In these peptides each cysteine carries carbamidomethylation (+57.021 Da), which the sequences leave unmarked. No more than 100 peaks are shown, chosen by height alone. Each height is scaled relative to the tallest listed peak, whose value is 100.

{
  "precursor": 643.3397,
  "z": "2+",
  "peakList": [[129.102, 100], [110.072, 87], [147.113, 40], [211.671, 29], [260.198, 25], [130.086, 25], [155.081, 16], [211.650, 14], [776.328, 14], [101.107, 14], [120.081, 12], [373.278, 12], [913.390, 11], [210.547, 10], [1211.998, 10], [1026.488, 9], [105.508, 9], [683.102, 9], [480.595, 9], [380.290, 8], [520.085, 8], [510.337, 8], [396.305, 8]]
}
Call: KGPFCDAHLLK
ID confidence: probable
Elemental formula: C58H92N16O15S
Share of listed intensity explained: 77%
Protein: Small ribosomal subunit protein uS19 (rpsS, Q0K623)
Residues: 7-17
Residues whose order the peaks leave open: K1-A7
Fragment assignments: 101.107 is a1, 110.072 is H immonium, 120.081 is F immonium, 129.102 is y1-H2O, 130.086 is y1-NH3, 147.113 is y1, 155.081 is internal GP, 260.198 is y2, 373.278 is y3, 510.337 is y4, 776.328 is b7, 913.390 is b8, 1026.488 is b9

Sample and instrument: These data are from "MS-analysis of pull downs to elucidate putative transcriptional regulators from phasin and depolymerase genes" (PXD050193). The sample material stems from Cupriavidus necator H16. Promoter pull-down assays with crude protein extracts of a Ralstonia eutropha (Cupriavidus necator) H16-derived PHA copolymer-producing strain were used to find putative transcriptional regulators of the phasin gene phaP1 and the depolymerase genes phaZ3 and phaZ5. Extracts came from the growth phase (24 h, basal PHA) and the PHA-accumulation phase (72 h) on canola oil. Conditions of this sample: strain: Re2058/pCB113 (derived from H16); material: promoter pull-down eluate from crude protein extract; medium: mineral salts medium with canola oil and urea; treatment: promoter DNA pull-down. Digest: trypsin. The mass spectrometer used for acquisition was Q Exactive HF. The software merged each recognised isotope cluster into one peak at charge 1.